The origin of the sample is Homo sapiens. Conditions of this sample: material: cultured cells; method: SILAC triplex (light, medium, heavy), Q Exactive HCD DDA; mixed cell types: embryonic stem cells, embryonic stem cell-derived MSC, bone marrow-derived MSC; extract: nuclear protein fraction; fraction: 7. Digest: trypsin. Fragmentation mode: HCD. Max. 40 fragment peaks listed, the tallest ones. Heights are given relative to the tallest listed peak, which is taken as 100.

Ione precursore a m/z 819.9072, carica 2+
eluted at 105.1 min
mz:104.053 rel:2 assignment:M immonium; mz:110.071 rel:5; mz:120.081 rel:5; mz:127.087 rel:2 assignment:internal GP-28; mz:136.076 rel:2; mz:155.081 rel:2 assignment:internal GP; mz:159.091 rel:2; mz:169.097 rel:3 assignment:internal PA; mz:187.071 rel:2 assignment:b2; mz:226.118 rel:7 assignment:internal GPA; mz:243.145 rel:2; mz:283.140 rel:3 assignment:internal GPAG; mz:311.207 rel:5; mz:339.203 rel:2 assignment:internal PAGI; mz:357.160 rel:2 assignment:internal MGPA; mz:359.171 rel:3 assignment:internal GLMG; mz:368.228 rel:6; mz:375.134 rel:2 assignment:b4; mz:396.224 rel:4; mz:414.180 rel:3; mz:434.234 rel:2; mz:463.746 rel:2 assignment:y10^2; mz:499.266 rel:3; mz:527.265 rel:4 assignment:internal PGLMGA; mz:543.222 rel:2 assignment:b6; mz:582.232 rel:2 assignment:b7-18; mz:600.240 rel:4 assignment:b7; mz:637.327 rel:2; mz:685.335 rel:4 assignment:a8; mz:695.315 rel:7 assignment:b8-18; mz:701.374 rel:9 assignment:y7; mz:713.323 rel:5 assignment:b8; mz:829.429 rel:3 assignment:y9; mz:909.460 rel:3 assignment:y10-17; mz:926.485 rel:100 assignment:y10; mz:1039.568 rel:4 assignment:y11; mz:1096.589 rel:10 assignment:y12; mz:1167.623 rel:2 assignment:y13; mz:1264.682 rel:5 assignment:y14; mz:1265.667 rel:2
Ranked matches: {"GEMGPAGIPGAPGLMGAR": 0.90}
Modified residues: none
Monoisotopic mass: 1637.8018 Da
Backbone bonds with an ion: 8 of 17
Source protein: Collagen alpha-1(III) chain (COL3A1, P02461)
Position in protein: 396-413
Species: Homo sapiens
Observed mass: 1637.800 Da